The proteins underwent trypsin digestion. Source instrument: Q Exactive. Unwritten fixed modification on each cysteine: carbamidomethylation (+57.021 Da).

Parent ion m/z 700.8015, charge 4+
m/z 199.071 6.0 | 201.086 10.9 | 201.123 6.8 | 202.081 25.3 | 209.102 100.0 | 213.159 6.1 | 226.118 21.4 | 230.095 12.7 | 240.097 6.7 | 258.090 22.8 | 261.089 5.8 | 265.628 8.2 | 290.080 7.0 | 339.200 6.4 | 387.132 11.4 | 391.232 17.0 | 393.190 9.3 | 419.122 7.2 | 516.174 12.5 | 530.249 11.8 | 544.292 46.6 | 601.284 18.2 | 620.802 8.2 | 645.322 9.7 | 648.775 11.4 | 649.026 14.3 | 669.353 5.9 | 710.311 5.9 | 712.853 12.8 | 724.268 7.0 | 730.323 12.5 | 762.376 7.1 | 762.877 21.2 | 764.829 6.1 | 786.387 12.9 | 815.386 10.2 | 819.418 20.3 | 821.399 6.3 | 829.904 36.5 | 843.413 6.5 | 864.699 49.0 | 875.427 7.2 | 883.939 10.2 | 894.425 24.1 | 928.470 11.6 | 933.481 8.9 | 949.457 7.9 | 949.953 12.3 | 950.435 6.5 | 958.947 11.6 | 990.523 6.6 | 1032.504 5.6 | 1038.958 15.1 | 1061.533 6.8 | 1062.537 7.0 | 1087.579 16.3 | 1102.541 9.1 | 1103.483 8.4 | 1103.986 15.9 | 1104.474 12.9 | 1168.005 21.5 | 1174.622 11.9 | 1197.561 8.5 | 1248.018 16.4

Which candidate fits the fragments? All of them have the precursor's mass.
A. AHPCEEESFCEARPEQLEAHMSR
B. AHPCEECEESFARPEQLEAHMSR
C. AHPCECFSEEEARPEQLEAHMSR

Select B (AHPCEECEESFARPEQLEAHMSR).

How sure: 99%
Fragment ions:
internal-EA	201.086
b2	209.102
internal-PC-CO	230.095
internal-PC	258.090
y4 2+	265.628
internal-CE	290.080
internal-PCE	387.132
y3	393.190
internal-CEE	419.122
internal-PCEE	516.174
y4	530.249
y5	601.284
y21 4+	648.775
y21 4+ iso1	649.026
y12 2+	712.853
b6	724.268
y6	730.323
y13 2+	786.387
y14 2+	829.904
y7	843.413
y21 3+	864.699
y15 2+	894.425
y16-NH3 2+	950.435
y16 2+	958.947
y17 2+	1038.958
y18 2+	1103.483
y18 2+ iso1	1103.986
y19 2+	1168.005
y10	1197.561
y20 2+	1248.018